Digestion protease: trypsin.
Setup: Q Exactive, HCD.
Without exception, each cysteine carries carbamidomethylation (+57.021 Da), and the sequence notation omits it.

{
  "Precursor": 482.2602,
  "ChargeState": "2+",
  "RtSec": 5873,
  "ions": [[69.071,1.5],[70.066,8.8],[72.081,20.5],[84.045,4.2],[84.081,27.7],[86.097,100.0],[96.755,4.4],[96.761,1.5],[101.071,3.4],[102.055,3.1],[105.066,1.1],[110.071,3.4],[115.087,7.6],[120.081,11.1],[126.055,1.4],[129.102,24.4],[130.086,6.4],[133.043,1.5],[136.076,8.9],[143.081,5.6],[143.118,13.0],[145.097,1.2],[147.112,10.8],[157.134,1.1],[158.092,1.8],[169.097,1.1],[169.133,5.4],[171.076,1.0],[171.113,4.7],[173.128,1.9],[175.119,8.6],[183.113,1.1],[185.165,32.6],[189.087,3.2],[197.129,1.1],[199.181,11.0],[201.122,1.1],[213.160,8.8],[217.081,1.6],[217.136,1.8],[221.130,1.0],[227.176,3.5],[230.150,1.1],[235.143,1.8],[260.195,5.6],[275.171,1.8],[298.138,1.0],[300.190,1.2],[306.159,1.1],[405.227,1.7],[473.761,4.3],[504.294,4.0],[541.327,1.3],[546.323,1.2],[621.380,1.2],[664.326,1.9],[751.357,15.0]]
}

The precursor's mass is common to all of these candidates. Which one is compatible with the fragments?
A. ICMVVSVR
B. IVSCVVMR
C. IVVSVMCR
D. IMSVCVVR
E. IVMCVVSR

Option B. Matched b and y fragment ions: 1 for A, 8 for B, 3 for C, 1 for D and 3 for E.

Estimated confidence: secure
What each peak is: 72.081: Imm-V | 86.097: Imm-L/I | 133.043: Imm-C(cam) | 158.092: y1-NH3 | 175.119: y1 | 185.165: a2 | 213.160: b2 | 300.190: b3 | 306.159: y2 | 405.227: y3 | 504.294: y4 | 664.326: y5 | 751.357: y6